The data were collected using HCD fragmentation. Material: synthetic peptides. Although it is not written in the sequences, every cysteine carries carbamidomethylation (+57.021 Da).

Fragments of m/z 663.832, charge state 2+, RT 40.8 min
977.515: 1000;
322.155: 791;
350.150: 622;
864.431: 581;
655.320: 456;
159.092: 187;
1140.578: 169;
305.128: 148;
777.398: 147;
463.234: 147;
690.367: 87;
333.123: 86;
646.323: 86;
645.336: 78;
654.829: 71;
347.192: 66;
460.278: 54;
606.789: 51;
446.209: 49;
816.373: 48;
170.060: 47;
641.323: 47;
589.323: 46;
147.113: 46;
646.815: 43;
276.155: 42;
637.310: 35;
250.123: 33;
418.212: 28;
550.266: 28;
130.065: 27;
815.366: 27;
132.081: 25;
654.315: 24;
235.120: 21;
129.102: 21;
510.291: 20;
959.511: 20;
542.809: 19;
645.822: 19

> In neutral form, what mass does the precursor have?
Multiplying (m/z − 1.00728) by 2 gives a neutral mass of 1325.649 Da.

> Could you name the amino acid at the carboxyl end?
That is lysine (K).

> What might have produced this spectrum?
WYLSSTELAEK
Probability correct: 0.99

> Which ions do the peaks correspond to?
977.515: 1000 y9;
322.155: 791 a2;
350.150: 622 b2;
864.431: 581 y8;
655.320: 456 precursor-NH3++;
159.092: 187 imm W;
1140.578: 169 y10;
305.128: 148 n/a;
777.398: 147 y7;
463.234: 147 b3;
690.367: 87 y6;
333.123: 86 n/a;
646.323: 86 n/a;
645.336: 78 n/a;
654.829: 71 precursor-H2O++;
347.192: 66 y3;
460.278: 54 y4;
606.789: 51 n/a;
446.209: 49 n/a;
816.373: 48 n/a;
170.060: 47 n/a;
641.323: 47 n/a;
589.323: 46 y5;
147.113: 46 y1;
646.815: 43 n/a;
276.155: 42 y2;
637.310: 35 n/a;
250.123: 33 n/a;
418.212: 28 n/a;
550.266: 28 b4;
130.065: 27 n/a;
815.366: 27 n/a;
132.081: 25 n/a;
654.315: 24 n/a;
235.120: 21 n/a;
129.102: 21 y1-H2O;
510.291: 20 n/a;
959.511: 20 y9-H2O;
542.809: 19 n/a;
645.822: 19 n/a